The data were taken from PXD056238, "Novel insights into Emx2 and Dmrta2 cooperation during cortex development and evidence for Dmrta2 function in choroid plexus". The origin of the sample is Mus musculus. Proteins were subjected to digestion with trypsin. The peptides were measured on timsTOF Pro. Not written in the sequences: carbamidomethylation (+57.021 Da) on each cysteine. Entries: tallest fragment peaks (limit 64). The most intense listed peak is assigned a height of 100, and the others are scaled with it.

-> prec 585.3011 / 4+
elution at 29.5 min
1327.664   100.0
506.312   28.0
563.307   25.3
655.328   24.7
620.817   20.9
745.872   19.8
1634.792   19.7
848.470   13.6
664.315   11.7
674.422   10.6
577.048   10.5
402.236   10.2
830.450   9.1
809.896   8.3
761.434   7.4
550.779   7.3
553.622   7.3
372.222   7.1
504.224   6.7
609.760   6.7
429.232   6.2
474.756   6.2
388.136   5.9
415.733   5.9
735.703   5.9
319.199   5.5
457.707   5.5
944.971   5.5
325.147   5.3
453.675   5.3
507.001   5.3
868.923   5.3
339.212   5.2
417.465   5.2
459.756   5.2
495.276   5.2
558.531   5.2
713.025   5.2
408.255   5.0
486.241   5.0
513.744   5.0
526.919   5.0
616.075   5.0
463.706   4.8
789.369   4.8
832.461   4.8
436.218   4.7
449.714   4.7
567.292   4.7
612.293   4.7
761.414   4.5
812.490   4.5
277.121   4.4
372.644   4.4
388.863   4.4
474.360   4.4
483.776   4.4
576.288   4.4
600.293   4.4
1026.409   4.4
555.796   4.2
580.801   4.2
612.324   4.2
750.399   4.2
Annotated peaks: y_6 = 674.422; y_10^2 = 563.307; y_11^2 +D = 620.817; y_12 +S = 1327.664; y_13^2 +Y = 745.872; y_15 +GS = 1634.792; b_5 = 506.312; b_8 +PTG = 761.434; b_9 +S = 848.470; y_12-H2O^2 = 655.328; b_8-H2O^2 = 372.222; b_9-H2O = 830.450; b_9-H2O^2 = 415.733; precursor-H2O^4 = 580.801
Potential peptides: {"ALLHAPTGSYSDGQEHSISLVR": "high"}
Modified residues: none
Calculated mass: 2337.1713 Da
Precursor error: +1.7 ppm
Intensity explained: 52%
Protein: Laminin subunit alpha-1 (Lama1, P19137)
Protein's organism: Mus musculus
Observed mass: 2337.175 Da